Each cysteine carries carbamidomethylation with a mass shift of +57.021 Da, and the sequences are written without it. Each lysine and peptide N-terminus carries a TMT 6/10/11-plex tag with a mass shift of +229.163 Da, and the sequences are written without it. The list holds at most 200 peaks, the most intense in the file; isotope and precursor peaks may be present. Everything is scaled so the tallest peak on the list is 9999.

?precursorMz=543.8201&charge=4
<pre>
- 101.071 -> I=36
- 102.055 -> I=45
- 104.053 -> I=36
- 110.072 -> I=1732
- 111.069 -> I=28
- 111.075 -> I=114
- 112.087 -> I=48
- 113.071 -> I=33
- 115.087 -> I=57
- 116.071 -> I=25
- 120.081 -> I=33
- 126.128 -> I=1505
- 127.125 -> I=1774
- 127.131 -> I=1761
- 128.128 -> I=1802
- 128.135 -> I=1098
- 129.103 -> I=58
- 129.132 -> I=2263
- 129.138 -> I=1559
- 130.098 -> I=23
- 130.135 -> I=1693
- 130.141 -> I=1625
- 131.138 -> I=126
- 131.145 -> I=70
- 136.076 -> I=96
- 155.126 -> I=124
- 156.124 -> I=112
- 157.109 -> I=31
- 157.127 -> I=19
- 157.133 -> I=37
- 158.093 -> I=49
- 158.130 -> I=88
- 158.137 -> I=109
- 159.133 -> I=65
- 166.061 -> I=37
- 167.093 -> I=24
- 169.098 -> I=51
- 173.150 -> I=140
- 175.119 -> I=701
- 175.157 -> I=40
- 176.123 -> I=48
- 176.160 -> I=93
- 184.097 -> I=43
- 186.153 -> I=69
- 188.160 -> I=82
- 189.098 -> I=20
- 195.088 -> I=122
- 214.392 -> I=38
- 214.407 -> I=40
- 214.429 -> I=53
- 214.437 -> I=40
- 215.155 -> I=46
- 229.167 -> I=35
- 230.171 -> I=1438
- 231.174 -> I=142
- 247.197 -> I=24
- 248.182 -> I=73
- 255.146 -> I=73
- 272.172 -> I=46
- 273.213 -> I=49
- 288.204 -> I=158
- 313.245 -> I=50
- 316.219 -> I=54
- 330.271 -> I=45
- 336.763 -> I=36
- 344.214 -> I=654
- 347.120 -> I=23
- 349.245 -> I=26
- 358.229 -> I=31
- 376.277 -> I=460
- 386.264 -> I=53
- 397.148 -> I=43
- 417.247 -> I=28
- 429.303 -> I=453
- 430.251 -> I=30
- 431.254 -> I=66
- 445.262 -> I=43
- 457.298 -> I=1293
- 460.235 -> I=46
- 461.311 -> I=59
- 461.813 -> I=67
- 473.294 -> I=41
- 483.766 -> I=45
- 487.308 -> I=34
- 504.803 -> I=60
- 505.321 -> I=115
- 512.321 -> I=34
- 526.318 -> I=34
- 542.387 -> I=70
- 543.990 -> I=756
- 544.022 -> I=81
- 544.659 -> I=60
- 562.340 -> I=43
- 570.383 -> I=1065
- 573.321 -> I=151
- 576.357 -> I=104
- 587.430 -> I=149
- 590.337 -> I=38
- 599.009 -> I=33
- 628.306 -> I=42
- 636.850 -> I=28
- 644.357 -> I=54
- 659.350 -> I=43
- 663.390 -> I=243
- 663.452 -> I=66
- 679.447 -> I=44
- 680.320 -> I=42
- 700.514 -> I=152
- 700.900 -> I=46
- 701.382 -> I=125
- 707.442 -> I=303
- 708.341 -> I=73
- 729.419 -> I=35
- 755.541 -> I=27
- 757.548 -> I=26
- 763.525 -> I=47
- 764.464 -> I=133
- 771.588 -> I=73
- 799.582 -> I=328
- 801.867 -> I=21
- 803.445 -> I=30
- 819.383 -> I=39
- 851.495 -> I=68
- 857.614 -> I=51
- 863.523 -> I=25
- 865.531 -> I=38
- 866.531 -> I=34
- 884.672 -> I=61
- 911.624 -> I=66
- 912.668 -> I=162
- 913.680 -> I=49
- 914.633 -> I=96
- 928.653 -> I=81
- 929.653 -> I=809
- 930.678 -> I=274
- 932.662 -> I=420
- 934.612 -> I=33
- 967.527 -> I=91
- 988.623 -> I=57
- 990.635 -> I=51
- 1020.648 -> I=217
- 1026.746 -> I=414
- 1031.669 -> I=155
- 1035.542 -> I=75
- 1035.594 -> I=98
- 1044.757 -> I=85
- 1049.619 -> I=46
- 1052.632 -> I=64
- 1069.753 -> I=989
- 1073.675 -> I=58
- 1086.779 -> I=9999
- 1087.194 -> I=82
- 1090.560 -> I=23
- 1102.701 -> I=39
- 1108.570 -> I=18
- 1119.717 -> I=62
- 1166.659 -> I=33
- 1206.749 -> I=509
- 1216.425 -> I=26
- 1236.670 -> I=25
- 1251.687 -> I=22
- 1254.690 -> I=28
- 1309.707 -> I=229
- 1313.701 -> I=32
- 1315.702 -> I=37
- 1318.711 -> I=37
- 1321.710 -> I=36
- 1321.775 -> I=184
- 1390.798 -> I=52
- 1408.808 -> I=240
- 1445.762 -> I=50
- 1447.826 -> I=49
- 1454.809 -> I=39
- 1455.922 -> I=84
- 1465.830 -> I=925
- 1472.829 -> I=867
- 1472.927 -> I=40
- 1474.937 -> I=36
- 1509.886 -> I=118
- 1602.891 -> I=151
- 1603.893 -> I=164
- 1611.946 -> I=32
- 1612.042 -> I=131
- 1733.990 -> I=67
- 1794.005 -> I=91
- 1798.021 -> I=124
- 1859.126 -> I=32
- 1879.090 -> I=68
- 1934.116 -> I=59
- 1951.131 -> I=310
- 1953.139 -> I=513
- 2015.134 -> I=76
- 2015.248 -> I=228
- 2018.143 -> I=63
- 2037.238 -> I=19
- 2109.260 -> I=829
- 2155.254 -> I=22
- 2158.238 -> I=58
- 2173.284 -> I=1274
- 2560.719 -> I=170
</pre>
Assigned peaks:
  376.28 y1
  505.32 y2
  576.36 y3
  663.39 y4
  1020.65 y5
  1119.72 y6
  1206.75 y7
  1321.78 y8
  1408.81 y9
  1465.83 y10
  1602.89 y11
  344.21 b1
  457.30 b2
  570.38 b3
  707.44 b4
  764.46 b5
  851.50 b6
  483.77 b7^2
  1509.89 b10
  487.31 y2-H2O
  1390.80 y9-H2O
  1447.83 y10-H2O
  417.25 b6-H2O^2
  1035.54 b8-H2O
  316.22 a1
  429.30 a2
  679.45 a4
  347.12 internal GSDS
  397.15 internal HGSD
  102.06 immonium E
  110.07 immonium H
  230.17 intact tag
  126.13 reporter
  127.13 reporter
  127.13 reporter
  128.13 reporter
  128.14 reporter
  129.13 reporter
  129.14 reporter
  130.14 reporter
  130.14 reporter
  131.14 reporter
  131.15 reporter
  111.08 immonium H+i
  231.17 intact tag+i
  1603.89 y11+i
Call: NIIHGSDSVKSAEK (0.99)
Elemental formula: C86[13C]12H165N22[15N]3O29
Mass error: -0.3 ppm
Matched intensity: 50%
Bond coverage: 13 of 13
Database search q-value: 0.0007
Stretches of unproven order: none

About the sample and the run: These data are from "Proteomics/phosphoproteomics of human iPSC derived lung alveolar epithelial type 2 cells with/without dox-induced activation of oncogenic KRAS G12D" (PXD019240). The sample originates from Homo sapiens. Experimental condition: strain: iPSC line with NKX2-1 GFP and SFTPC tdTomato reporters; material: iPSC-derived alveolar epithelial type 2 cells; genotype: doxycycline-inducible KRAS G12D in AAVS1; extract: whole proteome; tmt mix: doxycycline vs vehicle. Protein digestion was performed with trypsin. MS used: Q Exactive HF-X. Fragments with a clear isotope pattern were recalculated as singly charged ions.